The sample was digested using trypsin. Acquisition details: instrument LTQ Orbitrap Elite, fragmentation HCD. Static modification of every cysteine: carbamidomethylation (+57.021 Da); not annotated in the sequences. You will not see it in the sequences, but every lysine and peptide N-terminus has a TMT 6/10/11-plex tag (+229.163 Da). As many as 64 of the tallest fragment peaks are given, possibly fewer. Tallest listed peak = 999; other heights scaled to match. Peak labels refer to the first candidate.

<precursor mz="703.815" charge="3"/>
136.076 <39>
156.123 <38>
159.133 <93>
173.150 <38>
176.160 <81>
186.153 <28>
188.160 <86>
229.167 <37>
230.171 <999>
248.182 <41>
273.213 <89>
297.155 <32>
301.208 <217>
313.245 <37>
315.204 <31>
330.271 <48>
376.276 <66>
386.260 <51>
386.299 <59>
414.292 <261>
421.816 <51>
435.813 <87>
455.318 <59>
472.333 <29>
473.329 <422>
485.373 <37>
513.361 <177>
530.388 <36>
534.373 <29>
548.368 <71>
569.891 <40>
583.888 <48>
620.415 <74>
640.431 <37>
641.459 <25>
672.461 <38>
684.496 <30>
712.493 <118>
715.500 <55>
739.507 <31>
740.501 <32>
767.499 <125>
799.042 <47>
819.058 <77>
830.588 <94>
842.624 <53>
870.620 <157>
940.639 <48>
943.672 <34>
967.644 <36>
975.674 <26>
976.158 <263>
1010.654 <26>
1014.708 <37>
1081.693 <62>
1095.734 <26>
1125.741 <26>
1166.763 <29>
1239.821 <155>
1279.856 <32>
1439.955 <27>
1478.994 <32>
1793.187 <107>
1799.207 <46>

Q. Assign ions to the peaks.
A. 230.171 cleaved tag | 273.213 a1 | 297.155 internal-PQA | 301.208 b1 | 376.276 y1 | 386.299 a2 | 414.292 b2 | 435.813 b4²⁺ | 455.318 y2-H2O | 473.329 y2 | 513.361 b3 | 548.368 b6²⁺ | 583.888 b7²⁺ | 620.415 y7²⁺ | 640.431 b8²⁺ | 767.499 internal-PQAIK | 799.042 y8²⁺ | 819.058 b9²⁺ | 830.588 y3 | 842.624 a4 | 870.620 b4 | 943.672 y4 | 1014.708 y5 | 1095.734 b6 | 1125.741 y6-NH3 | 1166.763 b7 | 1239.821 y7 | 1279.856 b8

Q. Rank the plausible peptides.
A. {"ALVKPQAIKPK": 0.99}

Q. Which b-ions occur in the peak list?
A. b1, b2, b3, b4, b6, b7, b8 and b9.

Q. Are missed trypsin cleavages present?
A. None present.